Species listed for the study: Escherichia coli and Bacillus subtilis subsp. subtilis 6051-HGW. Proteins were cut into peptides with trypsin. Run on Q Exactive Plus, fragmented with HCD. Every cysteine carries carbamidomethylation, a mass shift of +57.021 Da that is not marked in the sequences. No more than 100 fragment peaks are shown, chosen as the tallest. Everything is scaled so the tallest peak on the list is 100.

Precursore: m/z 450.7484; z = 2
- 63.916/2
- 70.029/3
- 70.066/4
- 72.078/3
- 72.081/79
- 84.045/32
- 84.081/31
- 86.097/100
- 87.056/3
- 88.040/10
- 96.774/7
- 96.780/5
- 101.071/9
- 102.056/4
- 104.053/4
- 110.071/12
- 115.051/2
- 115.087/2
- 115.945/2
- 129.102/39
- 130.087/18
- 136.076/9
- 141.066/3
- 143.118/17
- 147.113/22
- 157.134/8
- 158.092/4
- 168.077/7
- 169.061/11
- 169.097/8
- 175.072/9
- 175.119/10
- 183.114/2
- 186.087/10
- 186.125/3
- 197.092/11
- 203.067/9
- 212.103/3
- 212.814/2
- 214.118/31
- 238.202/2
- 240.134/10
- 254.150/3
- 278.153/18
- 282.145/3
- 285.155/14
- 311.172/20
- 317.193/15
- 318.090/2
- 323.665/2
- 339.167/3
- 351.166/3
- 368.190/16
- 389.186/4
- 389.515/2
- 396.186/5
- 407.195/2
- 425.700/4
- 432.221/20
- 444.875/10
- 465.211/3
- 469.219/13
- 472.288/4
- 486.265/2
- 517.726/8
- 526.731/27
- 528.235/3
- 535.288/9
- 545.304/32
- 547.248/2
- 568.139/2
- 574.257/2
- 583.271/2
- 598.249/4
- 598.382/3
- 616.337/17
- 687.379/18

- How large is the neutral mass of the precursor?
  With 1.00728 as the proton mass, (m/z − 1.00728) × 2 = 899.482 Da.

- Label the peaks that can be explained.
  175.119 y1, 317.193 y3, 432.221 y4, 545.304 y5, 616.337 y6, 687.379 y7, 214.118 b2, 285.155 b3, 158.092 y1-NH3, 197.092 b2-NH3, 339.167 b4-NH3, 186.125 a2, 186.087 internal NA, 72.081 immonium V, 86.097 immonium L/I, 87.056 immonium N, 88.040 immonium D

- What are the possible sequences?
  VNAALDAAR (almost certain)